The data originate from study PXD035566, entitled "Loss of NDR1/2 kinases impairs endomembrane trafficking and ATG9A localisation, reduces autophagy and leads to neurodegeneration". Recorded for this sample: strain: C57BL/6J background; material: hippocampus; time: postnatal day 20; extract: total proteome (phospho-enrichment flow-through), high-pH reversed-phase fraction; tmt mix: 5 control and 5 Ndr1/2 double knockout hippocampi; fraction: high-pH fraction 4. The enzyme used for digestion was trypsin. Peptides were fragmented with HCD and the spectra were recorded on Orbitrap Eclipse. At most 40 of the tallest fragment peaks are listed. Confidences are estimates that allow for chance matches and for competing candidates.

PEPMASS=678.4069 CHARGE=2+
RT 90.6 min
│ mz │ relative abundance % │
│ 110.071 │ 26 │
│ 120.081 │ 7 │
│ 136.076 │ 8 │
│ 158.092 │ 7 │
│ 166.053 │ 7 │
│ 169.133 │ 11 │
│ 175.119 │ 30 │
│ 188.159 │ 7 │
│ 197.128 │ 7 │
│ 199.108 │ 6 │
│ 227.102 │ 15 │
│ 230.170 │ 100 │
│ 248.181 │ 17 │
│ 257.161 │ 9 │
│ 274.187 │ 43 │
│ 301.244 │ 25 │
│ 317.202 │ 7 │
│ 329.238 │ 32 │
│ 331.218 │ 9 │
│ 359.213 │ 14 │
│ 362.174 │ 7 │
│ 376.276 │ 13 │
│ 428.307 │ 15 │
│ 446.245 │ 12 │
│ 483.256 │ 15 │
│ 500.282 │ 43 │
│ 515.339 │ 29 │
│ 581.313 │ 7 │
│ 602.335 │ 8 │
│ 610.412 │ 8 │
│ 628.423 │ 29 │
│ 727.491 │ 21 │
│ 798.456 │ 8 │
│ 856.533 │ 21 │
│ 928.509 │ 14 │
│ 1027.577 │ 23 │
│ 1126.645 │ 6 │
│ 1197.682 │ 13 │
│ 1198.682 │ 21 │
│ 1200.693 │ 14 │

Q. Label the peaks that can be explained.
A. y1 +R at 175.119, y2 +V at 274.187, y4 +PE at 500.282, y8 at 928.509, y9 +V at 1027.577, b1 +(tmt)-V at 329.238, b2 +V at 428.307, b3 +S at 515.339, b4 +L at 628.423, b5 +V at 727.491, b6 +E at 856.533, y1-NH3 at 158.092, y2-NH3 at 257.161, y4-NH3 at 483.256, b4-H2O at 610.412, a1 at 301.244, int EP-CO at 199.108, int EP at 227.102, tag ion at 230.170

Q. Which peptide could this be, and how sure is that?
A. (tmt)-VVSLVEPEVR (almost certain, 99%)

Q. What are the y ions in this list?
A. y1, y2, y4, y8 and y9.

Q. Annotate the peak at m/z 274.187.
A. Assignment for m/z 274.187: y2, i.e. the last 2 residues (VR), charge 1+.

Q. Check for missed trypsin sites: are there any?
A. Zero missed sites.

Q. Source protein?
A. NT-3 growth factor receptor (Ntrk3, Q6VNS1), residues 307 to 316.